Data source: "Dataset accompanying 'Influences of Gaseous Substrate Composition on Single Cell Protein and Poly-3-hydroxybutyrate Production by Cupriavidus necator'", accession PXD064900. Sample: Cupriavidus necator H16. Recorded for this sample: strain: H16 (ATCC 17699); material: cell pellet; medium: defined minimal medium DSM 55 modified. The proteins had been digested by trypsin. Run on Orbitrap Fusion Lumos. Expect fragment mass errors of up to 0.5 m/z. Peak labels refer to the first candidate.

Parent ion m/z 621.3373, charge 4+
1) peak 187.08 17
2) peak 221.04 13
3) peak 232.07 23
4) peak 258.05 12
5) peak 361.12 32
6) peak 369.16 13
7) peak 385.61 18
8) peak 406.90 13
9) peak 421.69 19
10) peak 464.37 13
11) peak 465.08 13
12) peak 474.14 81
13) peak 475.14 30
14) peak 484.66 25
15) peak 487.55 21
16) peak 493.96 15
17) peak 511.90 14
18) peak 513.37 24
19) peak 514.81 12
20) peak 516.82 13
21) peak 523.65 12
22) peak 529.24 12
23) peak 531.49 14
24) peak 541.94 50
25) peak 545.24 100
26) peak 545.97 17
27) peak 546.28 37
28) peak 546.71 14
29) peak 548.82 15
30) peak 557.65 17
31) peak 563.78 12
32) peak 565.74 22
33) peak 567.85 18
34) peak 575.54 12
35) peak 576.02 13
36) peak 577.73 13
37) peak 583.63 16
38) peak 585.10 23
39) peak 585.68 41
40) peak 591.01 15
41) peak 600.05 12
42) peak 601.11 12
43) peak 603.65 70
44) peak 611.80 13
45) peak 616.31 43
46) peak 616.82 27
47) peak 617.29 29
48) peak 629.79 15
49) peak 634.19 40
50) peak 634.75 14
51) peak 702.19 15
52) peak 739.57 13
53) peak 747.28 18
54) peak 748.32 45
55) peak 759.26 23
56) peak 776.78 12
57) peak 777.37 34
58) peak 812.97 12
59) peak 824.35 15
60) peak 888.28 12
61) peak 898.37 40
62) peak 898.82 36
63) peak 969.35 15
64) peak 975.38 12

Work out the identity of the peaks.
232.07 = y2 +GR, 361.12 = y3 +E, 474.14 = y4 +I, 545.24 = y5 +A, 616.31 = y6 +A, 577.73 = b10++, 634.19 = b11++ +I, 748.32 = b13++ +ID, 777.37 = b14++ +G, 541.94 = b15+++ +A, 898.37 = b17++ +GD, 969.35 = b19++ or y11-H2O, 616.82 = prec-H2O++++, 475.14 = y4 isotope

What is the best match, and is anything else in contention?
RIEIGKENTIIIDGAGDAAAIEGR
ID confidence: 0.99